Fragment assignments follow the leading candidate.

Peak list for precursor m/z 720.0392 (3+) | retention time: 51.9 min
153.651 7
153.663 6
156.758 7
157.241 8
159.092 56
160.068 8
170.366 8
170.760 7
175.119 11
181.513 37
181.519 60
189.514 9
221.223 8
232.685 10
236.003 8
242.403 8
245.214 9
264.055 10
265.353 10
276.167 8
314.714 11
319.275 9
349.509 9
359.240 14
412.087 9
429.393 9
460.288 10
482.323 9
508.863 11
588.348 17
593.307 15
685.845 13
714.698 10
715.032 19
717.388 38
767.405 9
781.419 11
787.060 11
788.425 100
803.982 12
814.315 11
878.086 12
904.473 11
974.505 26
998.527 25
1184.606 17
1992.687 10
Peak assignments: 159.092 imm. W; 175.119 y1; 359.240 y3; 460.288 y4; 588.348 y5; 685.845 b11^2+; 717.388 y6; 767.405 b7-H2O; 788.425 y7; 974.505 y8; 998.527 b9; 1184.606 b10
Leading candidate: KAQIEQSVNWWAEQTAIR (fairly high)
Elemental formula: C96H148N28O29; Precursor mass error: -0.4 ppm; Share of listed intensity explained: 45%; Bonds covered: 8 of 17; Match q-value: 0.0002; Measured neutral mass: 2157.096 Da

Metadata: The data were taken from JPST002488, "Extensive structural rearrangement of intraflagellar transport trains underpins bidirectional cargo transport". The material is from Chlamydomonas reinhardtii. Sample details: strain: CC-4422 (dhc1b-3, mt+); genotype: dhc1b-3 temperature-sensitive dynein-2 heavy chain mutant; material: cilia; treatment: 34 °C for 10 hours, in situ DSSO cross-linking; medium: Tris-acetate-phosphate (TAP); extract: DSSO cross-linked peptides, size exclusion chromatography fraction; fraction: SEC C4. Enzymatic digestion was performed using trypsin. The experiment used Orbitrap Eclipse as its mass spectrometer.